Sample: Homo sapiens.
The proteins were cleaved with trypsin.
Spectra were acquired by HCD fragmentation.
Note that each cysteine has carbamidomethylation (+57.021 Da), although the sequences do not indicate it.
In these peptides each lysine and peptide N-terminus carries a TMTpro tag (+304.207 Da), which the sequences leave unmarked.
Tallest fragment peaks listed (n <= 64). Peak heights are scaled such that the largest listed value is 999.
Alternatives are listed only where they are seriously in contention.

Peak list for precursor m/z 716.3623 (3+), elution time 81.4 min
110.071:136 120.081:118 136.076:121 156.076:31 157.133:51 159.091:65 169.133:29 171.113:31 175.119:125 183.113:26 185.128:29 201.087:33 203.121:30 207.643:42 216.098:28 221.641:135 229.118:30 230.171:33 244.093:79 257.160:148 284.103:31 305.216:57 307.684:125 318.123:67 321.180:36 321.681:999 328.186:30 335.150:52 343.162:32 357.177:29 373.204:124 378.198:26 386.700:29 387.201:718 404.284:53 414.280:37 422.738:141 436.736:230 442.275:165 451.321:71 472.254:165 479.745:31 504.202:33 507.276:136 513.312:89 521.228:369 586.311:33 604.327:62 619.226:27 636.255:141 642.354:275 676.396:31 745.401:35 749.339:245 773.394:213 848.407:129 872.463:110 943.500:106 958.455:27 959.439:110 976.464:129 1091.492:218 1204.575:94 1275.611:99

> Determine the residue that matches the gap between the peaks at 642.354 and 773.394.
A residue mass of 131.040, that of methionine (M), matches the observed gap of 131.040.

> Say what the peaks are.
y1: 175.119
y2: 335.150
y3: 521.228
y4: 636.255
y5: 749.339
y6: 848.407
y7: 976.464
y8: 1091.492
y9: 1204.575
y10: 1275.611
b1: 442.275
b1^2: 221.641
b2: 513.312
b2^2: 257.160
b3: 642.354
b3^2: 321.681
b4: 773.394
b4^2: 387.201
b5: 872.463
b5^2: 436.736
b6: 943.500
b6^2: 472.254
b8^2: 586.311
y2-NH3: 318.123
y3-NH3: 504.202
y4-NH3: 619.226
y7-H2O: 958.455
y7-NH3: 959.439
b4-H2O^2: 378.198
a1: 414.280
a4: 745.401
int(AI-CO): 157.133
int(VA): 171.113
int(AI): 185.128
int(AE): 201.087
int(DQ-CO): 216.098
int(ID): 229.118
int(DQ): 244.093
int(VLD): 328.186
int(DQV): 343.162
int(IDQ): 357.177
imm. H: 110.071
imm. W: 159.091
cleaved tag: 305.216

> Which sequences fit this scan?
HAEMVAIDQVLDWCR 99%

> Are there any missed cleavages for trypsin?
No.

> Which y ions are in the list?
y1, y2, y3, y4, y5, y6, y7, y8, y9 and y10.

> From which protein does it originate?
tRNA-specific adenosine deaminase 2 (ADAT2, Q7Z6V5), residues 71 to 85.

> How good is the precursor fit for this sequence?
The m/z calculates to 716.3614, so the error is +1.2 ppm.